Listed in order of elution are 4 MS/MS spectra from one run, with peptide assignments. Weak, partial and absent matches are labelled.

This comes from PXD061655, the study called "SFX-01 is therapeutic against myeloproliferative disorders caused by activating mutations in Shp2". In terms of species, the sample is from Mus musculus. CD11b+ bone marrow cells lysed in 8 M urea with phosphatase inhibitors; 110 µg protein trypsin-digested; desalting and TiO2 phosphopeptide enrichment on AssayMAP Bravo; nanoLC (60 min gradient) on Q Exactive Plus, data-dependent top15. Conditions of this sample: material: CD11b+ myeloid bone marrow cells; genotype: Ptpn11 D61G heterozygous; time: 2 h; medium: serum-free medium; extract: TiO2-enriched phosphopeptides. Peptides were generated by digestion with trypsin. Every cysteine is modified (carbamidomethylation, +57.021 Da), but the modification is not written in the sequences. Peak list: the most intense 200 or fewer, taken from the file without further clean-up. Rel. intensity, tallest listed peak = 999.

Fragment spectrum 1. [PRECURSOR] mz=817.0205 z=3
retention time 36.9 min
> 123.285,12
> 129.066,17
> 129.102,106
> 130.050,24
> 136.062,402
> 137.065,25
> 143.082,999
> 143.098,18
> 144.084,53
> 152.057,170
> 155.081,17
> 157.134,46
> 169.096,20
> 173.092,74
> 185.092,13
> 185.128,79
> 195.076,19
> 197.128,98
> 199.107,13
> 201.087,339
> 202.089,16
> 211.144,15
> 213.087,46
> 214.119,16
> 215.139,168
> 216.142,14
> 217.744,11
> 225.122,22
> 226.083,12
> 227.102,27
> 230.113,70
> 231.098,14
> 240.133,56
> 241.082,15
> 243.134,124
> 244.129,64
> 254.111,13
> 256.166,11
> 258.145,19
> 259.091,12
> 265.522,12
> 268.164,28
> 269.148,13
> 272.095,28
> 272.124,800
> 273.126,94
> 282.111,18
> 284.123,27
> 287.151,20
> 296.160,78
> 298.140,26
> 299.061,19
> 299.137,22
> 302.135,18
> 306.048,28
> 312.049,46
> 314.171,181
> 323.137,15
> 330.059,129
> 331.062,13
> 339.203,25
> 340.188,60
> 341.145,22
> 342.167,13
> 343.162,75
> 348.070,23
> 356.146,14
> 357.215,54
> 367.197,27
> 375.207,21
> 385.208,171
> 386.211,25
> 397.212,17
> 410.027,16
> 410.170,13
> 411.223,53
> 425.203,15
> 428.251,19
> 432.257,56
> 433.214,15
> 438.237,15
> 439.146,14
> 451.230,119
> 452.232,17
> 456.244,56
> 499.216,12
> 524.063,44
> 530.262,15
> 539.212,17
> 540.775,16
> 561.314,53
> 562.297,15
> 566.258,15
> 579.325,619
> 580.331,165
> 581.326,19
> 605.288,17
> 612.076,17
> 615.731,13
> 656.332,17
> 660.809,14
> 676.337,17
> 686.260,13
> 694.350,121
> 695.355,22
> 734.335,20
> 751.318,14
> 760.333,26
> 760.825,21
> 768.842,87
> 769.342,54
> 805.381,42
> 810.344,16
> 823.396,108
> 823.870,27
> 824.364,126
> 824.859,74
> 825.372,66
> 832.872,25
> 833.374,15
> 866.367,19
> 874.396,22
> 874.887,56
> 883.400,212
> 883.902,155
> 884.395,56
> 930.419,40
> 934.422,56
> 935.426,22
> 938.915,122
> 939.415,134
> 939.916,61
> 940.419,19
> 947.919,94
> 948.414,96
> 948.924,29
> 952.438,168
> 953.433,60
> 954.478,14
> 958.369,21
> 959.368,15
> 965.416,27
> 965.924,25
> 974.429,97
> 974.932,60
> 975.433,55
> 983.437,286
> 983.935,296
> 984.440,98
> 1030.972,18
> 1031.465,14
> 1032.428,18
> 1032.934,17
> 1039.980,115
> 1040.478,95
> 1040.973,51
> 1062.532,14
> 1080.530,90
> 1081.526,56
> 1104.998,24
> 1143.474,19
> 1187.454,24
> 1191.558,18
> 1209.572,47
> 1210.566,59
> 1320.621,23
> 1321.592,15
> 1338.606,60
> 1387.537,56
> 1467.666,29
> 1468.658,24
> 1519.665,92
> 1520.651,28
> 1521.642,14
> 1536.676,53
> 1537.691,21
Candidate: AAELAETQS[Phospho]EEEKEEDFREK as its M+1 isotope
Estimated probability: 99%
Could also be: none found
Explained intensity: 64% | Organism: Mus musculus | Precursor neutral mass: 2448.040 Da (M+1 peak) | Residues the ladder does not order: E6-S9, R18-K20
Peak labels: 129.102 y1-H2O, 143.082 b2, 144.084 b2 13C, 157.134 int LA-CO, 173.092 int AE-CO, 185.128 int LA, 201.087 int AE, 202.089 int AE 13C, 213.087 int ET-H2O, 215.139 int EL-CO, 216.142 int EL-CO 13C, 225.122 int EL-H2O, 230.113 int TQ, 231.098 int ET, 241.082 int EE-H2O, 243.134 int EL, 244.129 a3, 254.111 b3-H2O, 258.145 y2-H2O, 259.091 int EE, 272.124 b3, 273.126 b3 13C, 284.123 int AET-H2O, 296.160 int AEL-H2O, 302.135 int AET, 314.171 int AEL, 357.215 a4, 367.197 b4-H2O, 385.208 b4, 386.211 b4 13C, 428.251 a5, 432.257 y3, 438.237 b5-H2O, 456.244 b5, 540.775 y8 2+, 561.314 y4-H2O, 562.297 y4-NH3, 579.325 y4, 580.331 y4 13C, 605.288 y9 2+, 660.809 y10-H2O 2+, 676.337 y5-H2O, 694.350 y5, 695.355 y5 13C, 734.335 y11 2+, 768.842 y12-H3PO4 2+, 769.342 y12-H3PO4 2+ 13C, 805.381 y6-H2O, 823.396 y6, 832.872 y13-H3PO4 2+, 833.374 y13-H3PO4 2+ 13C, 934.422 y7-H2O, 935.426 y7-H2O 13C, 947.919 y15-H3PO4 2+, 948.414 y15-H3PO4 2+ 13C, 948.924 y15-H3PO4 2+ 13C2, 952.438 y7, 983.437 y16-H3PO4 2+, 983.935 y16-H3PO4 2+ 13C, 984.440 y16-H3PO4 2+ 13C2, 1032.428 y16 2+, 1032.934 y16 2+ 13C, 1039.980 y17-H3PO4 2+, 1040.478 y17-H3PO4 2+ 13C, 1040.973 y17-H3PO4 2+ 13C2, 1062.532 y8-H2O, 1080.530 y8, 1081.526 y8 13C, 1191.558 y9-H2O, 1209.572 y9, 1210.566 y9 13C, 1320.621 y10-H2O, 1321.592 y10-NH3, 1338.606 y10, 1467.666 y11, 1468.658 y11 13C, 1536.676 y12-H3PO4, 1537.691 y12-H3PO4 13C

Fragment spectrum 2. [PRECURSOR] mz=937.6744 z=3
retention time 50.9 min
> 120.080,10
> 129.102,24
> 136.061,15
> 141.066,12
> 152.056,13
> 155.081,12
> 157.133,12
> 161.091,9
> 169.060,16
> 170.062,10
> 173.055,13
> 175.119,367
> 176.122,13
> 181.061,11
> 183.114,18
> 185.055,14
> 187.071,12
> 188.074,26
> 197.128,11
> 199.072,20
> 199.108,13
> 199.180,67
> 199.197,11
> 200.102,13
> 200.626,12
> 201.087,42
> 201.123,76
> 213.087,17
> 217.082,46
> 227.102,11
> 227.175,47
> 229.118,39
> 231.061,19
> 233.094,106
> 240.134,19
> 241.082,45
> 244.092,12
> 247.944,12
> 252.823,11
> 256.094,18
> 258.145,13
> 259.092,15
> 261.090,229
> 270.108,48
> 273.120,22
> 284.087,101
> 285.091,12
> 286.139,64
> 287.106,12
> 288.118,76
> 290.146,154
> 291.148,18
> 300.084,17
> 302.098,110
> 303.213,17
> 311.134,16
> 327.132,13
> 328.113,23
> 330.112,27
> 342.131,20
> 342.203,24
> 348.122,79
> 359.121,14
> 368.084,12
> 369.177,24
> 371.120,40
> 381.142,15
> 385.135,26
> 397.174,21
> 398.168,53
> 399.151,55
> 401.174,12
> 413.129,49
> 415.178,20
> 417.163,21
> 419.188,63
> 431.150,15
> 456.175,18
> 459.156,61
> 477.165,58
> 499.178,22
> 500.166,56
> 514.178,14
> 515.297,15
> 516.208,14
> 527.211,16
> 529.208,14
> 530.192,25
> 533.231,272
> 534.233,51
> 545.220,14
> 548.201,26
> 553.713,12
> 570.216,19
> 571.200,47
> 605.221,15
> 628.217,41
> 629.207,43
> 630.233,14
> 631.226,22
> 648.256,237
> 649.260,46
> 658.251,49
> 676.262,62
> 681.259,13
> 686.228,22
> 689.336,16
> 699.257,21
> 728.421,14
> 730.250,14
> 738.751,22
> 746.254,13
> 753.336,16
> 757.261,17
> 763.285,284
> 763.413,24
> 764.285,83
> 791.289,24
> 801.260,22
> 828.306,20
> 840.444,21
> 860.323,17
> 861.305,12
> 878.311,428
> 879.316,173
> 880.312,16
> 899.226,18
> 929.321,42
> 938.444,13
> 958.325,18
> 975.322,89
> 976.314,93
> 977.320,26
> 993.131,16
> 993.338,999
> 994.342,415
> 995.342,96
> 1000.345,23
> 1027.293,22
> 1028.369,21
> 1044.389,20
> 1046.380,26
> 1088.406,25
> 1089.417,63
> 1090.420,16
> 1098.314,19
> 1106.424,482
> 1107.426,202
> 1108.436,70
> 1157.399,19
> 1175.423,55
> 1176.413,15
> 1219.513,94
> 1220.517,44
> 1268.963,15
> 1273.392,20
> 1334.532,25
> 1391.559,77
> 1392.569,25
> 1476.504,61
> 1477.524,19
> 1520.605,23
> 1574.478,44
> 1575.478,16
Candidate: M[Oxidation]ES[Phospho]EAGADDSAEEGDLLDDDDNEDR as its M+2 isotope
Estimated probability: 60%
Could also be: M[Oxidation]ESEAGADDS[Phospho]AEEGDLLDDDDNEDR as its M+2 isotope, 30%
Organism: Mus musculus | Precursor neutral mass: 2810.001 Da (M+2 peak)
Peak labels (first sequence): 173.055 int GD, 175.119 y1, 176.122 y1 13C, 187.071 int AD, 199.180 int LL-CO, 200.102 int AGA, 201.087 int EA, 201.123 int DL-CO, 213.087 b2-CH4SO, 227.175 int LL, 229.118 int DL, 231.061 int DD, 241.082 int EE-H2O, 244.092 int NE, 259.092 int EE, 270.108 int SAE-H2O, 273.120 y2-NH3, 286.139 int GDL, 288.118 int SAE, 290.146 y2, 291.148 y2 13C, 302.098 int ADD, 342.203 int DLL, 359.121 int DNE, 368.084 int S[Phospho]EA, 401.174 y3-H2O, 417.163 int SAEE, 419.188 y3, 431.150 y7-NH3 2+, 516.208 y4-NH3, 533.231 y4, 534.233 y4 13C, 553.713 y9 2+, 631.226 y5-NH3, 648.256 y5, 649.260 y5 13C, 746.254 y6-NH3, 763.285 y6, 764.285 y6 13C, 878.311 y7, 879.316 y7 13C, 880.312 y7 13C2, 975.322 y8-H2O, 976.314 y8-NH3, 977.320 y8-NH3 13C, 993.338 y8, 994.342 y8 13C, 995.342 y8 13C2, 1046.380 y19-NH3 2+, 1088.406 y9-H2O, 1089.417 y9-H2O 13C, 1090.420 y9-H2O 13C2, 1106.424 y9, 1107.426 y9 13C, 1108.436 y9 13C2, 1219.513 y10, 1220.517 y10 13C, 1334.532 y11, 1391.559 y12, 1392.569 y12 13C, 1520.605 y13

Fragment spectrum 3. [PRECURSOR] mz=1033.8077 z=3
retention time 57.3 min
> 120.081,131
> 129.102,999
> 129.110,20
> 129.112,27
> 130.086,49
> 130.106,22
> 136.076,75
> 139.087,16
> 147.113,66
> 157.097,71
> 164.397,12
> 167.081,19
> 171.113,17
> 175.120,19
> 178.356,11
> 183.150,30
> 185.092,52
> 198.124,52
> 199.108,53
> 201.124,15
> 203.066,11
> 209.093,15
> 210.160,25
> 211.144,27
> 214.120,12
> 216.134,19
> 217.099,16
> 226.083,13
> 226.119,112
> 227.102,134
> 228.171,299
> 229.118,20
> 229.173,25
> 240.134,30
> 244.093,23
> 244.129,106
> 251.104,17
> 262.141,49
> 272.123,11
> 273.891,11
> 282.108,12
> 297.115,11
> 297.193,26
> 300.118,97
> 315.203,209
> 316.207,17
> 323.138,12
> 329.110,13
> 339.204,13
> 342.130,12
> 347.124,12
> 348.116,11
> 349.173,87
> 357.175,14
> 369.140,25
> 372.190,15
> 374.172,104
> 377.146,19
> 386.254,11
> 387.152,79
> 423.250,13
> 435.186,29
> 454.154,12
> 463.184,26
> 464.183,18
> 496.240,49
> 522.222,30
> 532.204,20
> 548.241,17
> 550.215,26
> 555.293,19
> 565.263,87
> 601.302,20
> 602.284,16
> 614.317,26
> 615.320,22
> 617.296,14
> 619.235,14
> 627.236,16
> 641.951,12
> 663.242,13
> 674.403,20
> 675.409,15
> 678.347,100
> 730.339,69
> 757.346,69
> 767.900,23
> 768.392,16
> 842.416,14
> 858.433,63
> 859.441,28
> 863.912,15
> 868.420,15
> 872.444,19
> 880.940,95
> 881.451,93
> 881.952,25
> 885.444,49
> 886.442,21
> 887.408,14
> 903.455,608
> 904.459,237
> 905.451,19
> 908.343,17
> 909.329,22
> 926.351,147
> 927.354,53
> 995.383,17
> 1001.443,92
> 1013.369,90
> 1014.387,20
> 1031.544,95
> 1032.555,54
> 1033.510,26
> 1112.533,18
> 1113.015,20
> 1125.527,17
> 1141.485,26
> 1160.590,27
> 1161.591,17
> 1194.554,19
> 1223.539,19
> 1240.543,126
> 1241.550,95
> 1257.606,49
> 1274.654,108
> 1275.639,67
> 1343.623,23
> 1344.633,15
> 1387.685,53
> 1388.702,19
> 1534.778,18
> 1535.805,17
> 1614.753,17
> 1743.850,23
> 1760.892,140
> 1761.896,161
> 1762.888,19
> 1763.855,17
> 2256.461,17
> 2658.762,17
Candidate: VKSPSDYSNFDPEFLNEKPQLS[Phospho]FSDK as its M+1 isotope
Estimated probability: 99%
Could also be: none found
Explained intensity: 75% | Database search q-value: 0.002 | Organism: Mus musculus | Precursor neutral mass: 3098.401 Da (M+1 peak) | Residues the ladder does not order: V1-K2, P4-D6, Y7-F10, P12-L15, N16-E17, P19-L21
Peak labels: 120.081 imm F, 129.102 y1-H2O, 130.086 y1-NH3, 136.076 imm Y, 147.113 y1, 157.097 int SP-CO, 167.081 int SP-H2O, 185.092 int SP, 198.124 int PQ-CO, 199.108 int PE-CO, 203.066 int SD, 209.093 int PE-H2O, 210.160 b2-H2O, 211.144 b2-NH3, 216.134 int KS, 226.083 int NE-H2O, 226.119 int PQ, 227.102 int PE, 228.171 b2, 229.173 b2 13C, 244.093 int NE, 244.129 y2-H2O, 251.104 int YS, 262.141 y2, 272.123 int SPS, 282.108 int PSD-H2O, 297.193 b3-H2O, 300.118 int PSD, 315.203 b3, 316.207 b3 13C, 339.204 int PQL, 342.130 int DPE, 349.173 y3, 357.175 int LNE, 372.190 int NEK, 374.172 int PEF, 377.146 int NFD, 387.152 int SPSD, 463.184 int PSDY, 496.240 y4, 550.215 int PSDYS, 565.263 y9 2+, 601.302 int PEFLN, 614.317 b6, 615.320 b6 13C, 663.242 y5, 678.347 y6-H3PO4, 730.339 int PEFLNE, 767.900 y13-H3PO4 2+, 863.912 b15 2+, 880.940 y15-H3PO4 2+, 903.455 y8-H3PO4, 904.459 y8-H3PO4 13C, 1001.443 y8, 1031.544 y9-H3PO4, 1032.555 y9-H3PO4 13C, 1112.533 y19-H3PO4 2+, 1125.527 b10, 1160.590 y10-H3PO4, 1161.591 y10-H3PO4 13C, 1223.539 b11-NH3, 1240.543 b11, 1241.550 b11 13C, 1274.654 y11-H3PO4, 1343.623 y23-H3PO4 2+, 1534.778 y13-H3PO4, 1614.753 y13-H2O, 1760.892 y15-H3PO4, 1761.896 y15-H3PO4 13C, 1762.888 y15-H3PO4 13C2

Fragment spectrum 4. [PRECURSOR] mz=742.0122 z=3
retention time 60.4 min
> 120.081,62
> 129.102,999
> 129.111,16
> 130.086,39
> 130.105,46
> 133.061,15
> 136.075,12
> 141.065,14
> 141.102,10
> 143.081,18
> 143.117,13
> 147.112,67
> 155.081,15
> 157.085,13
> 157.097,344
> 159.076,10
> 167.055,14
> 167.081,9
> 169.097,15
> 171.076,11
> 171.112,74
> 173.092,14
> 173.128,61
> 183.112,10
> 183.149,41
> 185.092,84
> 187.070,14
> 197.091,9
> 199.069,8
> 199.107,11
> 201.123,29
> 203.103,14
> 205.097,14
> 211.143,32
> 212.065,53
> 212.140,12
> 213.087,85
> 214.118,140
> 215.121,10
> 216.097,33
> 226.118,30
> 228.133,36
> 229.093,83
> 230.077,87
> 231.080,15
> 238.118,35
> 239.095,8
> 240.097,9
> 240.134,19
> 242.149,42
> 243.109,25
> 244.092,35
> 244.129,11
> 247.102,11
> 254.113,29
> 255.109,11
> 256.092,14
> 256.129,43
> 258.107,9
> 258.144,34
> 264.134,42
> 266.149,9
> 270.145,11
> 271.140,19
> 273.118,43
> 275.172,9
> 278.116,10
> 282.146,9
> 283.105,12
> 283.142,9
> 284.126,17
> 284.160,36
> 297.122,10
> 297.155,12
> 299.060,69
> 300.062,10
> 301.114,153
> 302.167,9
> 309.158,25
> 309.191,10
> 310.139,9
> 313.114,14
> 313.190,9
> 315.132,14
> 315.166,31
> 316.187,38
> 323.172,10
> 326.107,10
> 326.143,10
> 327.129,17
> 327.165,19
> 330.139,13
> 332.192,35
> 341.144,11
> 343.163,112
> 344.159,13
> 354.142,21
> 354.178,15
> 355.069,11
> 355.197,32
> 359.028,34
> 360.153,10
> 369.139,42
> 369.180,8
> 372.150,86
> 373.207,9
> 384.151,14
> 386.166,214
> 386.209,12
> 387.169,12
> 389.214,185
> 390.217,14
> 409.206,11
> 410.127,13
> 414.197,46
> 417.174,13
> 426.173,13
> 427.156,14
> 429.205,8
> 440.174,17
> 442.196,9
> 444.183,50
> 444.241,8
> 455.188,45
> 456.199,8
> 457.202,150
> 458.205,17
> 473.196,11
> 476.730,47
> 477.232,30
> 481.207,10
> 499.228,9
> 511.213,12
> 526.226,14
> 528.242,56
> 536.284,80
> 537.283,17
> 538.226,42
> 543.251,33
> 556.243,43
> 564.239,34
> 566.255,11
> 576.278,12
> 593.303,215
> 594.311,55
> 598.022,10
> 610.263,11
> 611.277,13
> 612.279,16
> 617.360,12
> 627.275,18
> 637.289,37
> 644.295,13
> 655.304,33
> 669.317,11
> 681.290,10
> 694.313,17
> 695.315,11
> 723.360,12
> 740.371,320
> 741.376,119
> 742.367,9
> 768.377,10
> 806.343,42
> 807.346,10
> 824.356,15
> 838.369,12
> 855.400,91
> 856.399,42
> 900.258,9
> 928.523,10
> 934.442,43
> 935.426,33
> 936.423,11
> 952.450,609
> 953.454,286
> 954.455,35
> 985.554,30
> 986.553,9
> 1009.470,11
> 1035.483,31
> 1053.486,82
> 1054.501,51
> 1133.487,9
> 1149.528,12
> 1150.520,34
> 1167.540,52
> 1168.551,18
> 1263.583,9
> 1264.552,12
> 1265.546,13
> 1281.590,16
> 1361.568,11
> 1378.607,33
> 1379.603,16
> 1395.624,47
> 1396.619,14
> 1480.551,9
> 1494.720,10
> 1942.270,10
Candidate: [Carbamyl]-IGGDAATTVNNNTPDFGFGGQK
Estimated probability: 90%
Could also be: none found
Mass error: -2.0 ppm | Explained intensity: 71% | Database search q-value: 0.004 | Organism: Mus musculus | Precursor neutral mass: 2223.015 Da | Residues the ladder does not order: T7-V9, N12-T13
Peak labels: 120.081 imm F, 129.102 a1, 130.086 y1-NH3, 130.105 a1 13C, 143.081 int AA, 147.112 y1, 155.081 int AT-H2O, 157.097 b1, 159.076 int DA-CO, 171.112 int TP-CO, 173.092 int AT, 173.128 int TV-CO, 183.112 int TV-H2O, 185.092 int PD-CO, 187.070 int DA, 199.107 int TP, 201.123 int TV, 203.103 int TT, 205.097 int FG, 213.087 int PD, 214.118 b2, 215.121 b2 13C, 216.097 int NT, 226.118 int AAT-H2O, 229.093 int NN, 230.077 int GGD, 231.080 int GGD 13C, 243.109 int GGQ, 244.092 int GDA, 244.129 int AAT, 258.107 int DAA, 258.144 y2-NH3, 271.140 b3, 275.172 y2, 297.155 y6 2+, 301.114 int GGDA, 315.132 int GDAA, 315.166 y3-NH3, 330.139 int NNT, 332.192 y3, 360.153 int PDF, 373.207 int ATTV, 386.166 b4, 387.169 b4 13C, 389.214 y4, 390.217 y4 13C, 417.174 int PDFG, 429.205 a5, 444.183 int NNNT, 457.202 b5, 458.205 b5 13C, 476.730 y9 2+, 477.232 y9 2+ 13C, 528.242 b6, 536.284 y5, 537.283 y5 13C, 576.278 y6-NH3, 593.303 y6, 594.311 y6 13C, 611.277 b7-H2O, 740.371 y7, 741.376 y7 13C, 838.369 y8-NH3, 855.400 y8, 856.399 y8 13C, 934.442 y9-H2O, 935.426 y9-NH3, 936.423 y9-NH3 13C, 952.450 y9, 953.454 y9 13C, 954.455 y9 13C2, 1035.483 y10-H2O, 1149.528 y11-H2O, 1150.520 y11-NH3, 1167.540 y11, 1168.551 y11 13C, 1263.583 y12-H2O, 1264.552 y12-NH3, 1265.546 y12-NH3 13C, 1281.590 y12, 1378.607 y13-NH3, 1379.603 y13-NH3 13C, 1395.624 y13, 1396.619 y13 13C